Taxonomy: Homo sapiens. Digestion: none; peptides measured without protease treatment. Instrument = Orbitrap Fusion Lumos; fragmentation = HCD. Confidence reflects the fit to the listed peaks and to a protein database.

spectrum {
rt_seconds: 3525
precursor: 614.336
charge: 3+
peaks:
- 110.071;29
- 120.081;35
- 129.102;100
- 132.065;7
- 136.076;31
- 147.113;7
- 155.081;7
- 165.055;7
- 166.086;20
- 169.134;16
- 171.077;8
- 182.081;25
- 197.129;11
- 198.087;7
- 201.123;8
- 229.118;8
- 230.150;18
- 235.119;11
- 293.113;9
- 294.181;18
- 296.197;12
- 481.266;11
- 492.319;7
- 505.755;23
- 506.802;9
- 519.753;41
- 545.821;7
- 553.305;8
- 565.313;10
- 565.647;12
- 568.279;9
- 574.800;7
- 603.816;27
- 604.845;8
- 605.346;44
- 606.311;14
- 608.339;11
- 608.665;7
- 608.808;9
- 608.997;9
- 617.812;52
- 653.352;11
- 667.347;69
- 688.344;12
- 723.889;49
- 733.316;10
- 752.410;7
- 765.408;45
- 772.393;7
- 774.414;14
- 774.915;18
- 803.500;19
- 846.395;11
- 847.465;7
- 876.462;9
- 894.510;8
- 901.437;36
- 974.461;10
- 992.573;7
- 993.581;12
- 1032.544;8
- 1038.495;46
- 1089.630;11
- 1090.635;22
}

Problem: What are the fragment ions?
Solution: 110.07 is immonium H | 120.08 is immonium F | 166.09 is y1 | 169.13 is int. PV-CO | 197.13 is int. PV | 230.15 is int. TK | 235.12 is int. HP | 294.18 is y2 | 296.20 is int. PVV | 519.75 is b9 2+ | 568.28 is b10 2+ | 608.67 is precursor-NH3 3+ | 608.81 is b11-H2O 2+ | 609.00 is precursor-NH3 3+ isotope | 617.81 is b11 2+ | 667.35 is b12 2+ | 723.89 is b13 2+ | 765.41 is b14-H2O 2+ | 772.39 is b7 | 774.41 is b14 2+ | 774.92 is b14 2+ isotope | 803.50 is y7 | 847.47 is y15-H2O 2+ | 901.44 is b8 | 1038.50 is b9

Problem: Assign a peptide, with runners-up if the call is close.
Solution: EATRVSQEHPVVLTKF (0.99)

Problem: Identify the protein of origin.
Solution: Carbamoyl-phosphate synthase [ammonia], mitochondrial (CPS1, P31327), residues 1154 to 1169.